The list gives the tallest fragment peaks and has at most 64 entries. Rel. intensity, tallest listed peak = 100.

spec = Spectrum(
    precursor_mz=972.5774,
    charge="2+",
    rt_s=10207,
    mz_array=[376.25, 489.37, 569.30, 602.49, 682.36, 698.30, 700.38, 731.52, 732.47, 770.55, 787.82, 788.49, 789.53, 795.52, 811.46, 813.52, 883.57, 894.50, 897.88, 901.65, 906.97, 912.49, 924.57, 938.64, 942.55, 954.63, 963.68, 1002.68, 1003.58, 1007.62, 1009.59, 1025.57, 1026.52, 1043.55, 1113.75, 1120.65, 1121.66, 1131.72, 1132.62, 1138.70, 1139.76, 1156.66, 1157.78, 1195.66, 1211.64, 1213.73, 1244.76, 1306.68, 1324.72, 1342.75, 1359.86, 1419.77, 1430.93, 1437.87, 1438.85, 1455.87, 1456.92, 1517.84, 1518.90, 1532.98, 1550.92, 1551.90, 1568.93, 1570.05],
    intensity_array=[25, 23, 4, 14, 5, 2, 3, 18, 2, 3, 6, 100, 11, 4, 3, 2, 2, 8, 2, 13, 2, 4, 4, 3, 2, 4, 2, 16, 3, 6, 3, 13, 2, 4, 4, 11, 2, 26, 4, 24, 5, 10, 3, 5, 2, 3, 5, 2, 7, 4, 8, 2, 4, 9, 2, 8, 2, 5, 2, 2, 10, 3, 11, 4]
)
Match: ILSISADIETIGEILK[TMT6plex] (prob. 0.99)
Modifications: a TMT 6/10/11-plex tag on K16; Explained intensity: 85%; Source protein: Heterogeneous nuclear ribonucleoprotein K (HNRNPK, P61978); Position in protein: 87-102; Observed mass: 1943.140 Da; Stretches of unproven order: I1-I4
Fragment annotation: 788.49 [y5], 1131.72 [y8], 376.25 [y1], 1138.70 [b11-H2O], 489.37 [y2], 731.52 [y4], 1002.68 [y7], 602.49 [y3], 1025.57 [b10-H2O], 901.65 [y6], 1568.93 [b15], 789.53 [y5+i], 1156.66 [b11], 1550.92 [b15-H2O], 1437.87 [b14-H2O], 1455.87 [b14], 1359.86 [y10], 1324.72 [b13-H2O], 682.36 [b7-H2O], 1195.66 [b12-H2O], 1244.76 [y9], 1139.76 [b11-H2O+i], 1517.84 [y12], 1043.55 [b10], 1132.62 [y8+i], 795.52 [b8-H2O], 924.57 [b9-H2O], 1570.05 [b15+i], 1430.93 [y11], 1113.75 [y8-H2O], 1213.73 [b12], 1003.58 [y7+i], 700.38 [b7], 770.55 [y5-H2O], 1157.78 [b11+i], 942.55 [b9], 1026.52 [b10-H2O+i], 963.68 [precursor-H2O²⁺], 813.52 [b8], 1518.90 [y12+i], 732.47 [y4+i], 1456.92 [b14+i], 883.57 [y6-H2O]

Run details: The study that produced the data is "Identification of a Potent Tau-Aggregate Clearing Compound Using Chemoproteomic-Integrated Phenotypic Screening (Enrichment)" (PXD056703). Sample: Homo sapiens. Chemoproteomic target identification for a tau-aggregate clearing compound: SH-SY5Y cells were treated with photoaffinity/alkyne probe compounds with or without excess competitor compound, and probe-labelled proteins were enriched and quantified by TMT multiplexing. The study aims to find the protein targets (e.g. ER thioredoxin-domain proteins) that mediate tau aggregate clearance. Experimental condition: strain: SH-SY5Y; material: cell lysate; extract: streptavidin enrichment of probe-labelled proteins. Digest: trypsin. Instrument = Orbitrap Fusion Lumos; fragmentation = CID. Fragment tolerance: 0.5 m/z.